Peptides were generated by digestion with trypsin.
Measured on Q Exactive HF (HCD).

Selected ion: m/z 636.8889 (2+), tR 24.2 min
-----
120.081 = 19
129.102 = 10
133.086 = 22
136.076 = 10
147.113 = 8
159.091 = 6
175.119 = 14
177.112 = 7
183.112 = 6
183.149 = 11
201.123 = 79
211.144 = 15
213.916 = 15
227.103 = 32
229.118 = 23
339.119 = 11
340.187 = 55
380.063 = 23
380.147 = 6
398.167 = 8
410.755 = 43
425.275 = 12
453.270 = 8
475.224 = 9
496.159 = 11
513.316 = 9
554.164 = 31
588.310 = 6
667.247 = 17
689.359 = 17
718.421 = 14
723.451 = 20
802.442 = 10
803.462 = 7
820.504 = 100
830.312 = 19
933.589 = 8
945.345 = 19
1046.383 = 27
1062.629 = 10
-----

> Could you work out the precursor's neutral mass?
1271.763 Da, the result of (m/z minus 1.00728) times 2.

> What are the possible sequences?
  LPELPPLPAGLR [99%]

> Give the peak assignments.
175.119 (y1) | 183.149 (a2) | 211.144 (b2) | 340.187 (b3) | 410.755 (y8(2+)) | 425.275 (a4) | 453.270 (b4) | 513.316 (y5) | 723.451 (y7) | 820.504 (y8) | 933.589 (y9) | 1062.629 (y10)

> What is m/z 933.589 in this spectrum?
The annotation at m/z 933.589 is y9, which stands for the last 9 residues (LPPLPAGLR), charge 1+.

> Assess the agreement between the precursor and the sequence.
Theoretical m/z = 636.8874, thus error = +2.4 ppm.